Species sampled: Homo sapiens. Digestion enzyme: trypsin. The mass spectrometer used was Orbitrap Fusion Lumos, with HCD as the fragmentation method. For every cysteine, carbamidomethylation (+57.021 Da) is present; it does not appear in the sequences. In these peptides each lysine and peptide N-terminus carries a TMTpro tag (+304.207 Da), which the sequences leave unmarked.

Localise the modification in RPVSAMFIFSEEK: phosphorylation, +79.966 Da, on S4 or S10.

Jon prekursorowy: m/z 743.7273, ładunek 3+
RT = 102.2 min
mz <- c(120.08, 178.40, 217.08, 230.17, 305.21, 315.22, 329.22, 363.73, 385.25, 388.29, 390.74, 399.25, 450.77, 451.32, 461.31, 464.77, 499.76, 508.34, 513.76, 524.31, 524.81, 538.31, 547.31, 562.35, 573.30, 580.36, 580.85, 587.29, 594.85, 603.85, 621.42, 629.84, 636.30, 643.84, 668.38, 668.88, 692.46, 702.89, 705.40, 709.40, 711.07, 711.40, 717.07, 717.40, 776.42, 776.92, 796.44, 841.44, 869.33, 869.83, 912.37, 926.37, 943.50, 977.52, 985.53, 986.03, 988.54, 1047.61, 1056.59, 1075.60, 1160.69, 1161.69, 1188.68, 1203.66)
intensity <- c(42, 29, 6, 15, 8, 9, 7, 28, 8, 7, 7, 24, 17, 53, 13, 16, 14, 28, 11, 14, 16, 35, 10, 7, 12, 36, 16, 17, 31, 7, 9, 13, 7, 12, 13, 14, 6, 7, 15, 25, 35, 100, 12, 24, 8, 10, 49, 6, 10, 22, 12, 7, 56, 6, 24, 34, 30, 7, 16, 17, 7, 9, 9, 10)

The site is S4: RPVS[Phospho]AMFIFSEEK. Agreement with b7++ at 587.29, y4 at 796.44 and y5 at 943.50 is found for S4 but not for S10.

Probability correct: 0.99
What each peak is:
ion	m/z
y1	451.32
y2	580.36
y3	709.40
y4	796.44
y5	943.50
y6	1056.59
y7	1203.66
b1	461.31
b3++	329.22
b6++	513.76
b7++	587.29
b8++	643.84
y2-H2O	562.35
b4-H3PO4++	363.73
b5-H3PO4++	399.25
b6-H3PO4++	464.77
b7-H3PO4	1075.60
b7-H3PO4++	538.31
b8-H3PO4	1188.68
b8-H3PO4++	594.85
b9-H3PO4++	668.38
b11-H3PO4++	776.42
parent-H3PO4+++	711.07
internal-SE	217.08
imm F	120.08
whole tag	305.21
b9-H3PO4++ isotope	668.88
b11-H3PO4++ isotope	776.92